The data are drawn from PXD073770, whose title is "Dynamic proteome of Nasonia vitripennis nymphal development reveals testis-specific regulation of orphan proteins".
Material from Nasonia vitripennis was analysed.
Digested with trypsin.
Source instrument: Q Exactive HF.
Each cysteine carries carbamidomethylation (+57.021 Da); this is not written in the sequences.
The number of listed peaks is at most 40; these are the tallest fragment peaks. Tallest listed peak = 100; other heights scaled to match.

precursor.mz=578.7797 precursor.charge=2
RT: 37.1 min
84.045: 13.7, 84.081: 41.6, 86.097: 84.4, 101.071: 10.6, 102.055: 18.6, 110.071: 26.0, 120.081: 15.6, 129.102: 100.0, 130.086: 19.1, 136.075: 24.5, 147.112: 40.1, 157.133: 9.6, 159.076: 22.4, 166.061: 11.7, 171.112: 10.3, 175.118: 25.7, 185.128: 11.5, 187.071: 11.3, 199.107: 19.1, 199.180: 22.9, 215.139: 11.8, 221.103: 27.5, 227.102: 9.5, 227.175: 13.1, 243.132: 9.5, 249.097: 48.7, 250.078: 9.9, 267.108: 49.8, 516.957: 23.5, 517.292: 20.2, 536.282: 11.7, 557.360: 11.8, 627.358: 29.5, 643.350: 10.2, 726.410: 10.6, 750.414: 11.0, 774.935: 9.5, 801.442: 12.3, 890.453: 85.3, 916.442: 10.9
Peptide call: EHPMSTWIR
Confidence: 85%
Modifications: none
Calculated mass: 1155.5495 Da
Mass error: -4.0 ppm
Explained intensity: 37%
Bond coverage: 2 of 8
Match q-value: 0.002
Measured neutral mass: 1155.545 Da
Marked peaks: Imm-E-H2O (84.05), Imm-L/I (86.10), a1 (102.06), Imm-H (110.07), y1 (175.12), b2-H2O (249.10), b2 (267.11), y7 (890.45)